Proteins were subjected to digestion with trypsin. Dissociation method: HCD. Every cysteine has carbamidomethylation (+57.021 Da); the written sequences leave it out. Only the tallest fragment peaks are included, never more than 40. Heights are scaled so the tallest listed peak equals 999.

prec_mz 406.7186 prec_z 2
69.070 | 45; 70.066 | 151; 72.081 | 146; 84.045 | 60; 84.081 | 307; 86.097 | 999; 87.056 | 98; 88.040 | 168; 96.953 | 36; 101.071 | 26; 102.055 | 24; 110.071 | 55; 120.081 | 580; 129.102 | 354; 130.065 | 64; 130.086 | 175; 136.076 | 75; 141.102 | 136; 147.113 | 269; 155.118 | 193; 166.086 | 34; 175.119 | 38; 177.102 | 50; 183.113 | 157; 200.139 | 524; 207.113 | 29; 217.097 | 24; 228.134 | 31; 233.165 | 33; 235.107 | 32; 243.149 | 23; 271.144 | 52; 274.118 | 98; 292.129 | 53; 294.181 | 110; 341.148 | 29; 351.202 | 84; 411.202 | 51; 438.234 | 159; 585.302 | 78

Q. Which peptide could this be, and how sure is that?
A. NIFSGFK
Probability: 98%

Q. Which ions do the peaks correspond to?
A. K-NH3 immonium at 84.081, L/I immonium at 86.097, a1 at 87.056, F immonium at 120.081, y1-H2O at 129.102, y1-NH3 at 130.086, y1 at 147.113, a2 at 200.139, int(FS-CO) at 207.113, int(FS-H2O) at 217.097, b2 at 228.134, int(FS) at 235.107, int(FSG-H2O) at 274.118, int(FSG) at 292.129, y2 at 294.181, y3 at 351.202, y4 at 438.234, y5 at 585.302

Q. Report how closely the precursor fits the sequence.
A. The deviation from the calculated m/z of 406.7187 is -0.2 ppm.

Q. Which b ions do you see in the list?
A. b2.

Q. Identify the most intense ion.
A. m/z 86.097: L/I immonium, the immonium ion of leucine or isoleucine.